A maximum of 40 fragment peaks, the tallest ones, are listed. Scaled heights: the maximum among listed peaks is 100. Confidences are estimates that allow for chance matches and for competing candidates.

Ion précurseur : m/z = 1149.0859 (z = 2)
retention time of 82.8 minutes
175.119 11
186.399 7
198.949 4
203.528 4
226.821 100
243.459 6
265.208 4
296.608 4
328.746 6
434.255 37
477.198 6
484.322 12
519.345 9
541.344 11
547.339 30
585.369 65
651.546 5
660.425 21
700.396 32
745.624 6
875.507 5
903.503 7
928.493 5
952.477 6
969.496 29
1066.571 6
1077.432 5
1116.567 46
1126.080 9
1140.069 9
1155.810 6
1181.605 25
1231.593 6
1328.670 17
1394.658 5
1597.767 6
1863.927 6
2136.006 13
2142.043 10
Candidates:
1) [TMTpro]-ELLS[Formyl]QYDFPGDDTPIVR | 90%
Modified residues: a TMTpro tag on the N-terminus and formylation on S4 | Precursor mass error: +1.1 ppm | Matched intensity: 64% | Neutral mass: 2296.157 Da | Residues whose order the peaks leave open: S4-Q5, P9-D11, P14-V16
Peak identities:
175.119 → y1
434.255 → b1
484.322 → y4
519.345 → a2
547.339 → b2
585.369 → y5
660.425 → b3
700.396 → y6
903.503 → b5
952.477 → y9-17
969.496 → y9
1066.571 → b6
1116.567 → y10
1140.069 → precursor-18^2
1181.605 → b7
1231.593 → y11
1328.670 → b8
1394.658 → y12
1597.767 → b11
1863.927 → y16

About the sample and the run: Proteins were cut into peptides with trypsin. Instrument = Orbitrap Fusion Lumos.